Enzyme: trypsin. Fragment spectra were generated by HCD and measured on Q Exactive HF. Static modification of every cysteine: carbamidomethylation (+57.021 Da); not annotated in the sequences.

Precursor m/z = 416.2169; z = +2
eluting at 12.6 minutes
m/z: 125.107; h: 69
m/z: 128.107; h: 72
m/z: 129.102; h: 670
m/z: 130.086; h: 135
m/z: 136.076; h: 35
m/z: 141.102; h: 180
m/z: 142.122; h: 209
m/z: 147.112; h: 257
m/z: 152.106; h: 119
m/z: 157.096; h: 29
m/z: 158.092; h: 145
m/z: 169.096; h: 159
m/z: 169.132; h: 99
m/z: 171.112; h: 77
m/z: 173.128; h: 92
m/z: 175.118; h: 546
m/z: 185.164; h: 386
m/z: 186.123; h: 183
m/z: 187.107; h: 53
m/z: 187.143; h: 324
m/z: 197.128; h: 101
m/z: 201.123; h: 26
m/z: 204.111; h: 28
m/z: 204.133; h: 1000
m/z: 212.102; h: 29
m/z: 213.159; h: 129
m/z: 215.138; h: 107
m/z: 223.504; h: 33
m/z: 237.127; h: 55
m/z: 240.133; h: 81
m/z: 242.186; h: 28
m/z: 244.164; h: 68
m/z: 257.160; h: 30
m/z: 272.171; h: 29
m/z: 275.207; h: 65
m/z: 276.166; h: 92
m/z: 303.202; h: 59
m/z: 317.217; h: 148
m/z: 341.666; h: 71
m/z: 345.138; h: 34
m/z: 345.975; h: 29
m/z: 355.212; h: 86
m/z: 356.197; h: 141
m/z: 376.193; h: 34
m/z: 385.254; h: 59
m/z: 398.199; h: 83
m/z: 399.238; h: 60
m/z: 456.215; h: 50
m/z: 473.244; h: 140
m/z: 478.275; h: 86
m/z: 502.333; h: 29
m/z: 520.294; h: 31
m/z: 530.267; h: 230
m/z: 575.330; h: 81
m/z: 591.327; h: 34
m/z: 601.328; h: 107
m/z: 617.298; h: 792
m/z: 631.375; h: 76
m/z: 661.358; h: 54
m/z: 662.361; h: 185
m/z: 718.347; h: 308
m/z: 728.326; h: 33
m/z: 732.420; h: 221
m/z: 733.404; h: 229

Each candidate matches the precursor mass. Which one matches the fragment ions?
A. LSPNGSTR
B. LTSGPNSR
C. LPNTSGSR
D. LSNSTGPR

Answer: B

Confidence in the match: 99%
Annotated peaks: 158.092 = y1-17, 175.118 = y1, 187.143 = a2, 197.128 = b2-18, 215.138 = b2, 237.127 = y4^2, 376.193 = y3, 456.215 = y4-17, 473.244 = y4, 530.267 = y5, 617.298 = y6, 718.347 = y7